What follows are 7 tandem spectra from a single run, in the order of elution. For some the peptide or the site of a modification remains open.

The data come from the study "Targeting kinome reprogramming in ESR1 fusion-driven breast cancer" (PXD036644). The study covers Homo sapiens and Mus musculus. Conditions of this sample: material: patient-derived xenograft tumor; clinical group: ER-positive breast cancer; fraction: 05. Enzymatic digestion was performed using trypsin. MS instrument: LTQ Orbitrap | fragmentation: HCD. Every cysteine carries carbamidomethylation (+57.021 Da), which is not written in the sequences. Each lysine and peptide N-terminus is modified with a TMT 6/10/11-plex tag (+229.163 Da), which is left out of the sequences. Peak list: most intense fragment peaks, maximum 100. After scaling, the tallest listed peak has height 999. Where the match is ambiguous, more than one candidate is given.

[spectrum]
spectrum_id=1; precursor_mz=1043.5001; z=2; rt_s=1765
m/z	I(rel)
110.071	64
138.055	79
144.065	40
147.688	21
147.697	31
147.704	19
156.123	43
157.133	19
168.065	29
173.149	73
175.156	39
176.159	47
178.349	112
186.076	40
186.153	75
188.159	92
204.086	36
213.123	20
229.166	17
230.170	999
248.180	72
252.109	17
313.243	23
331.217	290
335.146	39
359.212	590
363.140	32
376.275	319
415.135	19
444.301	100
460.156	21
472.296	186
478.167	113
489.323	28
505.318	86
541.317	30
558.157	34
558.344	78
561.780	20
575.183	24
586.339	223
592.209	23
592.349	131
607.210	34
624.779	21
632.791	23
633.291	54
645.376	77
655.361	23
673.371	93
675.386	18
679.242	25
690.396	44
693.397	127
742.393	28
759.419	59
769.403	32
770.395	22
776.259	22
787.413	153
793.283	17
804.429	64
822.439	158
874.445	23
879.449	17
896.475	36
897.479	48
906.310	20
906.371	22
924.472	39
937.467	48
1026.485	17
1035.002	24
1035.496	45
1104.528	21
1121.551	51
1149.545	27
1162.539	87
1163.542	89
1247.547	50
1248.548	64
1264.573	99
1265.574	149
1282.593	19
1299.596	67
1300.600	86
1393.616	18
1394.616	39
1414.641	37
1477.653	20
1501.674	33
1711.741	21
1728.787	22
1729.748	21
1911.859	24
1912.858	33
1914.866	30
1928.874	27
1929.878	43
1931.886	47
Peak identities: immonium H 110.071, intact tag 230.170, int NH 252.109, a1+ 331.217, b1+ 359.212, int HD(-18.01)GA 363.140, y1+ 376.275, a2+ 444.301, b2+ 472.296, y2+ 505.318, a3+ 558.344, b3+ 586.339, y3+ 592.349, b10++ 632.791, a4+ 645.376, b4-H2O+ 655.361, b4+ 673.371, y4-H2O+ 675.386, y4+ 693.397, a5+ 759.419, b5-H2O+ 769.403, b5+ 787.413, y5-H2O+ 804.429, y5+ 822.439, a6+ 896.475, b6+ 924.472, y6+ 937.467, precursor-NH3++ 1035.002, precursor-NH3++ M+1 1035.496, a9+ 1121.551, b9+ 1149.545, y9+ 1162.539, y9+ M+1 1163.542, b10-NH3+ 1247.547, b10-NH3+ M+1 1248.548, b10+ 1264.573, b10+ M+1 1265.574, y10+ 1299.596, y10+ M+1 1300.600, b11+ 1393.616
Leading candidate: ELNSNHD(-18.01)GADETSEK (highly likely)
Calculated monoisotopic mass: 2085.0016 Da; Matched intensity: 70%; Bonds covered: 12 of 14; Residues the ladder does not order: D7-A9

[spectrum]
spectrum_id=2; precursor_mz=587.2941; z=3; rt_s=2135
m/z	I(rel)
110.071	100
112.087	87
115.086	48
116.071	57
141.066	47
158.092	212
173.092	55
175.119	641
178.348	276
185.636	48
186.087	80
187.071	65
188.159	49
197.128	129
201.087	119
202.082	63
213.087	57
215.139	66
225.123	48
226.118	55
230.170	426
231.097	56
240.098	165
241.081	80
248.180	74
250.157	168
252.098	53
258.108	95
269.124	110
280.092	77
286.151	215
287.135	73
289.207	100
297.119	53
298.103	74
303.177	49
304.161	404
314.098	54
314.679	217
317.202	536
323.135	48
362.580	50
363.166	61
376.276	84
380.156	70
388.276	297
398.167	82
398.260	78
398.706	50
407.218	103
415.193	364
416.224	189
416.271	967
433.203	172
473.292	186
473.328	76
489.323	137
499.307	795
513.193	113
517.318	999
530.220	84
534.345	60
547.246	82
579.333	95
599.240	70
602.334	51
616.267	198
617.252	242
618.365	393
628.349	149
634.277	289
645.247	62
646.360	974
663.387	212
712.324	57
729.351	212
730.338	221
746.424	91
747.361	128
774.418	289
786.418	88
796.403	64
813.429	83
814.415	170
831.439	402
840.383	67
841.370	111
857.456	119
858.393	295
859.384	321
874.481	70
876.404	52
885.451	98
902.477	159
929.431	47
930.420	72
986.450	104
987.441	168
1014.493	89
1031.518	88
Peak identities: none made
Leading candidate: unassigned

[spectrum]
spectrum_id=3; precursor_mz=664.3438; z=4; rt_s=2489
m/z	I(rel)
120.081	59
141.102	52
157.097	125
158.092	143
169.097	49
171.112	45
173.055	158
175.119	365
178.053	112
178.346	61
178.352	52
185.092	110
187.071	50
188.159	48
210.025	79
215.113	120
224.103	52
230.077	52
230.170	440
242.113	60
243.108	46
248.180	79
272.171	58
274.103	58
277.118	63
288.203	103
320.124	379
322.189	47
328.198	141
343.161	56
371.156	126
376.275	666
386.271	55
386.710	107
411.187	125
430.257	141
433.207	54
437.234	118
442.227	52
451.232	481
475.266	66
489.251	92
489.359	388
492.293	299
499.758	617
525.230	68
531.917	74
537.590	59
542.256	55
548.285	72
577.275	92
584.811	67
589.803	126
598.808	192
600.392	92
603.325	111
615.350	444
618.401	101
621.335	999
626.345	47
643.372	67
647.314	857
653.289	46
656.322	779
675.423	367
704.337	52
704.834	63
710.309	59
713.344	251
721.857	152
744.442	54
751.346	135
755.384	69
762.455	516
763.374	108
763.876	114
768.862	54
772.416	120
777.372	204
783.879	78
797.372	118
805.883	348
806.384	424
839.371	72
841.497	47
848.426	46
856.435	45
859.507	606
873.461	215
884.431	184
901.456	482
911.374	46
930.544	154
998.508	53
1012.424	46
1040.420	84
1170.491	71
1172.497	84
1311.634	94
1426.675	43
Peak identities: int AP-CO 141.102, int PS-CO 157.097, int AP 169.097, int GI 171.112, int PS 185.092, int GE 187.071, int NQ-CO 215.113, int PSG-H2O 224.103, int DN 230.077, intact tag 230.170, int PSG 242.113, int NQ 243.108, int SGE 274.103, b3++ 322.189, int PSGE 371.156, y1+ 376.275, b1+ 386.271, b4++ 386.710, int PPTD 411.187, y6++ 430.257, b5-H2O++ 442.227, b5++ 451.232, y2+ 489.359, b6++ 499.758, int PPTDN 525.230, b7++ 548.285, b8-H2O++ 589.803, b8++ 598.808, y3-H2O+ 600.392, y3+ 618.401, b3-NH3+ 626.345, b3+ 643.372, b9-H2O++ 647.314, int PPTDNQ 653.289, b9++ 656.322, y4+ 675.423, b10-H2O++ 704.337, b10-NH3++ 704.834, b10++ 713.344, y5-H2O+ 744.442, b4-NH3+ 755.384, y5+ 762.455, b11-NH3++ 768.862, b4+ 772.416, b11++ 777.372, b12-NH3++ 797.372, b12++ 805.883, b12++ M+1 806.384, y6-H2O+ 841.497, y6+ 859.507, a5+ 873.461, b5-NH3+ 884.431, b5+ 901.456, y7+ 930.544, b6+ 998.508, b9+ 1311.634
Leading candidate: RQEEEPPTDNQGIAPSGEIK with an M+1 precursor (more likely than not)

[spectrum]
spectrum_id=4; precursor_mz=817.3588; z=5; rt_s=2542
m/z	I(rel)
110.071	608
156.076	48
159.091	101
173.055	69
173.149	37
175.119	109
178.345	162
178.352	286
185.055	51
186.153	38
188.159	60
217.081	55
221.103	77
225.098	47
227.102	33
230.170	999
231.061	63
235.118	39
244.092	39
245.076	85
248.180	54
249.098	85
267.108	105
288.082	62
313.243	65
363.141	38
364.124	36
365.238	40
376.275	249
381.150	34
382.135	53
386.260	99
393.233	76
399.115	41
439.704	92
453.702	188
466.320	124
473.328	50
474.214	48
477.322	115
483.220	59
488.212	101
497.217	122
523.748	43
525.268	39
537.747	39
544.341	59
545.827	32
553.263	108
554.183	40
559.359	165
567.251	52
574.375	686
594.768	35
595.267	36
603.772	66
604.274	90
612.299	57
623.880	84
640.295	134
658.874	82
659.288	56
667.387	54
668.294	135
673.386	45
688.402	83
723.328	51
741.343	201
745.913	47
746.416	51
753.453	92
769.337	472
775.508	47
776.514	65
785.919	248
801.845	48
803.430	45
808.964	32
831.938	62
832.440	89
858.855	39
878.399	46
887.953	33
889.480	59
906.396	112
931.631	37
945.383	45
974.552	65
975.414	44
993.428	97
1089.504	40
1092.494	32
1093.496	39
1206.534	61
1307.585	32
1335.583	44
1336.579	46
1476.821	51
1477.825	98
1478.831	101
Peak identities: immonium H 110.071, immonium W 159.091, int DG 173.055, int SE 217.081, int HS 225.098, intact tag 230.170, int DD 231.061, int NE 244.092, int ED 245.076, int EH-H2O 249.098, int EH 267.108, int DGD 288.082, int NEH-H2O 363.141, int HED-H2O 364.124, a1+ 365.238, y1+ 376.275, int NEH 381.150, int HED 382.135, b1+ 393.233, b5++ 453.702, y4++ 466.320, y2+ 477.322, b6-H2O++ 488.212, b6++ 497.217, a2+ 525.268, b7-H2O++ 537.747, int WK 544.341, b2+ 553.263, y5++ 559.359, y3+ 574.375, b8-H2O++ 594.768, b8-H2O++ M+1 595.267, b8++ 603.772, b8++ M+1 604.274, a3+ 612.299, y6++ 623.880, b3+ 640.295, b9-H2O++ 659.288, b9++ 668.294, int EWK 673.386, y7++ 688.402, a4+ 741.343, y8++ 745.913, y8++ M+1 746.416, b4+ 769.337, y9++ 803.430, y10++ 831.938, y10++ M+1 832.440, b12++ 858.855, a5+ 878.399, y11-NH3++ 887.953, b5+ 906.396, y4+ 931.631, b6-H2O+ 975.414, b6+ 993.428, b7+ 1092.494, b7+ M+1 1093.496, b8+ 1206.534, a9+ 1307.585, b9+ 1335.583, b9+ M+1 1336.579
Leading candidate: YCSEHSVNEHEDGDGDDDEGDDEEWKPTK with an M+1 precursor (almost certain)
Calculated monoisotopic mass: 4080.7648 Da; Matched intensity: 72%; Bonds covered: 20 of 28; From protein: Chromosome-associated kinesin KIF4A (KIF4A, O95239); Residues the ladder does not order: H10-D12, G13-E19

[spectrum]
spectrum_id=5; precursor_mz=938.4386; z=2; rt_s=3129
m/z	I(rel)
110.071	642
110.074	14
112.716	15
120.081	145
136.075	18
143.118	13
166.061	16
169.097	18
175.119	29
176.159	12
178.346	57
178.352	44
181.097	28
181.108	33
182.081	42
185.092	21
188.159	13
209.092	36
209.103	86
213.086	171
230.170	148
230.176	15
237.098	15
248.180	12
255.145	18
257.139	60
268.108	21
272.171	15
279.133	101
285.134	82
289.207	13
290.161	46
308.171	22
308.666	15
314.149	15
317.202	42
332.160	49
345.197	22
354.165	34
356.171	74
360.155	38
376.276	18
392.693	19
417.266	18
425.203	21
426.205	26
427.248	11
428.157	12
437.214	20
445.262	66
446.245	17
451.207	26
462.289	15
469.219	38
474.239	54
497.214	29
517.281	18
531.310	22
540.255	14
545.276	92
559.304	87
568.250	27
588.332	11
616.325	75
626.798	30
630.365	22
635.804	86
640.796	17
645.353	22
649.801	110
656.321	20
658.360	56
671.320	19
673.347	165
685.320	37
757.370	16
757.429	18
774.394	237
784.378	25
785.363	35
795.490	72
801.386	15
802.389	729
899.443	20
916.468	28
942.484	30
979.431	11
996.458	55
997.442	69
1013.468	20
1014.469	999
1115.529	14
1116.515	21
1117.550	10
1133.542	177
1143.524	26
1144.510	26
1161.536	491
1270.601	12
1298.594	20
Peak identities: immonium H 110.071, immonium F 120.081, immonium Y 136.075, int HA-CO 181.108, y1+ 182.081, int PD-CO 185.092, int HA 209.103, int PD 213.086, intact tag 230.170, int FH-CO 257.139, y2+ 279.133, int FH 285.134, a1+ 289.207, int HAV 308.171, b1+ 317.202, int FHA 356.171, int PDF 360.155, a2+ 417.266, b2-H2O+ 427.248, int HAVE 437.214, b2+ 445.262, int PDFH 497.214, a3+ 531.310, b3+ 559.304, int PDFHA 568.250, a4+ 588.332, b4+ 616.325, b10-H2O++ 640.796, a5+ 645.353, b10++ 649.801, b5-NH3+ 656.321, b5+ 673.347, b11++ 685.320, a6+ 774.394, b6-H2O+ 784.378, b6-NH3+ 785.363, b6+ 802.389, b7+ 899.443, b8-H2O+ 996.458, b8-NH3+ 997.442, b8+ 1014.469, a9+ 1133.542, b9-H2O+ 1143.524, b9-NH3+ 1144.510, b9+ 1161.536, a10+ 1270.601, b10+ 1298.594
Leading candidate: SQNGGEPDFHAVEPY (almost certain)
Calculated monoisotopic mass: 1874.8638 Da; Matched intensity: 79%; Bonds covered: 13 of 14; Residues the ladder does not order: V12-E13

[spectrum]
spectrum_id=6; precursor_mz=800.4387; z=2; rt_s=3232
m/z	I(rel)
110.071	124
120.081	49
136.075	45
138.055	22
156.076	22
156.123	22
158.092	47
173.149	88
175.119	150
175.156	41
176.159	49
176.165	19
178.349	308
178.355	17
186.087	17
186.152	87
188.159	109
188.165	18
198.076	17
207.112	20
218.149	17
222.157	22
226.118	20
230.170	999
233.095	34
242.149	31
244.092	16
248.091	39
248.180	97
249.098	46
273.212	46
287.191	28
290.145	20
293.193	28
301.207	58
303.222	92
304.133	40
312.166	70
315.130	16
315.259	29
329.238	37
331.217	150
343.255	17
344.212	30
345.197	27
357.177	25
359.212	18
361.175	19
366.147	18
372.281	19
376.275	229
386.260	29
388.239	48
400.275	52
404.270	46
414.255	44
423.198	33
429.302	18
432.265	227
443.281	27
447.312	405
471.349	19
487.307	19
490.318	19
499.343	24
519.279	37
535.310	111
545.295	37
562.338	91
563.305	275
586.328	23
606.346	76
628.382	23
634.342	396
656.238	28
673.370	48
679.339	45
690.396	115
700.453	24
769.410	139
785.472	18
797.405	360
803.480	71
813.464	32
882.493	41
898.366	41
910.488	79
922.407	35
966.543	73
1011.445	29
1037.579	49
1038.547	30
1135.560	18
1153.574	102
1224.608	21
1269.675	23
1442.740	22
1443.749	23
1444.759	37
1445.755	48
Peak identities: immonium Y 136.075, intact tag 230.170, int TM 233.095, int IQ 242.149, int QD 244.092, a1+ 303.222, int TMA 304.133, int QDA 315.130, b1+ 331.217, int IQD 357.177, int MAY 366.147, y1+ 376.275, a2+ 404.270, b2-H2O+ 414.255, y2-H2O+ 429.302, b2+ 432.265, y2+ 447.312, a3+ 535.310, b3-H2O+ 545.295, y3+ 562.338, b3+ 563.305, a4+ 606.346, b4+ 634.342, y4-NH3+ 673.370, y4+ 690.396, a5+ 769.410, y5-H2O+ 785.472, b5+ 797.405, y5+ 803.480, a6+ 882.493, b6+ 910.488, y6+ 966.543, y7+ 1037.579, b7+ 1038.547, b8-H2O+ 1135.560, b8+ 1153.574, b9+ 1224.608, y9+ 1269.675
Leading candidate: TTMAYIQDAK (almost certain)
Calculated monoisotopic mass: 1598.8744 Da; Matched intensity: 64%; Bonds covered: 9 of 9; From protein: Alpha-mannosidase 2 (MAN2A1, Q16706); Residues the ladder does not order: none

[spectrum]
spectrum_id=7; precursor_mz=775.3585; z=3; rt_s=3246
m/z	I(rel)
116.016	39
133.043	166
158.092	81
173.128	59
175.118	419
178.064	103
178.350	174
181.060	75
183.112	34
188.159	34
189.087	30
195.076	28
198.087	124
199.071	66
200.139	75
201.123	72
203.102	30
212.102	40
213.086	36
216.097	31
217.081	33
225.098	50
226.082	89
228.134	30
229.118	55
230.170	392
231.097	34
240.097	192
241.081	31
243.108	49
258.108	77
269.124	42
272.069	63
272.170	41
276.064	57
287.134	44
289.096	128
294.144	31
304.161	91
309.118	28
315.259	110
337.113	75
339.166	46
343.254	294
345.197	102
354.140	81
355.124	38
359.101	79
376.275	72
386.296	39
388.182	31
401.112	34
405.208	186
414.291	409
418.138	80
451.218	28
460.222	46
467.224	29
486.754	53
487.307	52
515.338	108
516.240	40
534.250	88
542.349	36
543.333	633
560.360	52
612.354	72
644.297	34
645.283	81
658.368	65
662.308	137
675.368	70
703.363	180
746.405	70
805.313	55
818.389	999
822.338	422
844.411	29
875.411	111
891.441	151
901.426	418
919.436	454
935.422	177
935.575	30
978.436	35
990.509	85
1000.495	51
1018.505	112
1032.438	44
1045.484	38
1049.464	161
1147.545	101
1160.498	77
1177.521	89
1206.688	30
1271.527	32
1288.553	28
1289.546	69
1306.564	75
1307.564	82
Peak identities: immonium C(cam) 133.043, y1-NH3+ 158.092, int TV-CO 173.128, y1+ 175.118, int TV-H2O 183.112, int DT-CO 189.087, int DT-H2O 199.071, int NI-CO 200.139, int TV 201.123, int ET-CO 203.102, int ET-H2O 213.086, int DT 217.081, int NI 228.134, int VE 229.118, intact tag 230.170, int ET 231.097, int EQ-H2O 240.097, int QN 243.108, int EQ 258.108, int CD 276.064, y2-NH3+ 287.134, int CQ 289.096, y2+ 304.161, a1+ 315.259, b1+ 343.254, a2+ 386.296, y3-NH3+ 388.182, y3+ 405.208, b2+ 414.291, int CQE 418.138, a3+ 515.338, y4-H2O+ 516.240, y4+ 534.250, b3+ 543.333, y5-H2O+ 644.297, y5-NH3+ 645.283, y5+ 662.308, a4+ 675.368, b4+ 703.363, y6-NH3+ 805.313, b5+ 818.389, y6+ 822.338, a6+ 891.441, b6-H2O+ 901.426, b6+ 919.436, y7+ 935.422, a7+ 990.509, b7-H2O+ 1000.495, b7+ 1018.505, y8-NH3+ 1032.438, y8+ 1049.464, b8+ 1147.545, y9-NH3+ 1160.498, y9+ 1177.521, y10-H2O+ 1288.553, y10-NH3+ 1289.546, y10+ 1306.564, y10+ M+1 1307.564
Leading candidate: LAECDTVEQNICQETER (almost certain)
Calculated monoisotopic mass: 2323.0623 Da; Matched intensity: 78%; Bonds covered: 16 of 16; From protein: BAG family molecular chaperone regulator 1 (BAG1, Q99933); Residues the ladder does not order: none